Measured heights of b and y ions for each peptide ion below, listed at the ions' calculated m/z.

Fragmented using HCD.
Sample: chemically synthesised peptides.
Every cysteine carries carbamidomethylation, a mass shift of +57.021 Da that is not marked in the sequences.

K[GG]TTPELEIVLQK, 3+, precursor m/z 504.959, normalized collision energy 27
[147.113] 250 (y1)
[244.166] 60 (y4 2+)
[275.171] 200 (y2)
[300.708] 100 (y5 2+)
[336.172] 70 (b5 2+)
[344.193] 50 (b2)
[388.255] 490 (y3)
[392.714] 90 (b6 2+)
[421.771] 40 (y7 2+)
[445.241] 280 (b3)
[457.235] 70 (b7 2+)
[487.324] 590 (y4)
[513.777] 40 (b8 2+)
[534.819] 130 (y9 2+)
[542.293] 90 (b4)
[585.342] 50 (y10 2+)
[600.408] 830 (y5)
[671.336] 1000 (b5)
[729.451] 690 (y6)
[784.420] 440 (b6)
[842.535] 230 (y7)
[913.463] 500 (b7)
[1026.547] 70 (b8)

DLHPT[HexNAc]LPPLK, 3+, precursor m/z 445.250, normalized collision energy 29
[147.113] 210 (y1)
[229.118] 30 (b2)
[357.250] 130 (y3)
[366.177] 1000 (b3)
[454.302] 620 (y4)
[567.386] 40 (y5)

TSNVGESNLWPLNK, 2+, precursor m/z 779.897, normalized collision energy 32
[147.113] 30 (y1)
[189.087] 50 (b2)
[261.156] 190 (y2)
[303.130] 160 (b3)
[374.240] 30 (y3)
[402.198] 50 (b4)
[471.293] 1000 (y4)
[657.372] 150 (y5)
[770.456] 20 (y6)
[884.499] 30 (y7)
[902.421] 40 (b9)
[971.531] 90 (y8)
[1100.573] 40 (y9)
[1157.595] 300 (y10)
[1256.663] 50 (y11)
[1370.706] 20 (y12)

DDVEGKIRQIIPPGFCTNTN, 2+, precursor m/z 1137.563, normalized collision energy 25
[757.373] 22 (b7)
[910.372] 43 (y8)
[913.474] 43 (b8)
[1007.425] 1000 (y9)
[1021.012] 43 (b18 2+)
[1022.536] 43 (y18 2+)
[1071.536] 65 (b19 2+)
[1120.509] 43 (y10)
[1154.616] 43 (b10)
[1267.700] 609 (b11)

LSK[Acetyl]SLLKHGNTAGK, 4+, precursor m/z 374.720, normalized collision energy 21
[201.123] 20 (b2)
[204.134] 20 (y2)
[275.171] 20 (y3)
[342.675] 40 (y7 2+)
[374.221] 20 (b10 3+)
[376.219] 30 (y4)
[406.722] 30 (y8 2+)
[432.586] 170 (y12 3+)
[458.261] 20 (b4)
[461.597] 1000 (y13 3+)
[463.264] 50 (y9 2+)
[519.806] 30 (y10 2+)
[547.283] 30 (y6)
[563.322] 210 (y11 2+)
[684.342] 20 (y7)

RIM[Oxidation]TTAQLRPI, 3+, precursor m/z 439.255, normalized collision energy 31
[132.102] 90 (y1)
[209.118] 160 (b3 2+)
[229.155] 220 (y2)
[249.674] 20 (y4 2+)
[270.192] 280 (b2)
[310.165] 40 (b5 2+)
[385.256] 280 (y3)
[417.228] 340 (b3)
[498.340] 900 (y4)
[518.276] 190 (b4)
[544.306] 60 (b9 2+)
[619.323] 300 (b5)
[626.398] 1000 (y5)
[690.360] 220 (b6)
[697.436] 710 (y6)
[798.483] 70 (y7)
[818.419] 50 (b7)

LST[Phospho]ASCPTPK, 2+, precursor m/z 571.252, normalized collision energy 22
[147.113] 80 (y1)
[201.123] 490 (b2)
[244.166] 360 (y2)
[382.137] 290 (b3)
[442.266] 260 (y4)
[453.174] 220 (b4)
[514.710] 300 (y9 2+)
[540.207] 90 (b5)
[602.297] 320 (y5)
[689.329] 1000 (y6)
[700.237] 90 (b6)
[760.366] 390 (y7)
[898.338] 190 (b8)
[941.380] 440 (y8)
[1028.412] 380 (y9)

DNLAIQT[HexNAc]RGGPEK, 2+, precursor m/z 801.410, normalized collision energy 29
[147.113] 200 (y1)
[230.077] 950 (b2)
[343.161] 1000 (b3)
[373.208] 150 (y3)
[414.198] 980 (b4)
[430.230] 50 (y4)
[487.251] 130 (y5)
[527.282] 220 (b5)
[538.273] 20 (y8 2+)
[594.815] 70 (y9 2+)
[630.333] 120 (y10 2+)
[643.352] 150 (y6)
[655.341] 20 (b6)
[686.875] 80 (y11 2+)
[743.897] 120 (y12 2+)
[947.479] 120 (y7)
[1075.538] 320 (y8)
[1188.622] 320 (y9)
[1229.612] 40 (b10)
[1259.659] 240 (y10)
[1455.707] 50 (b12)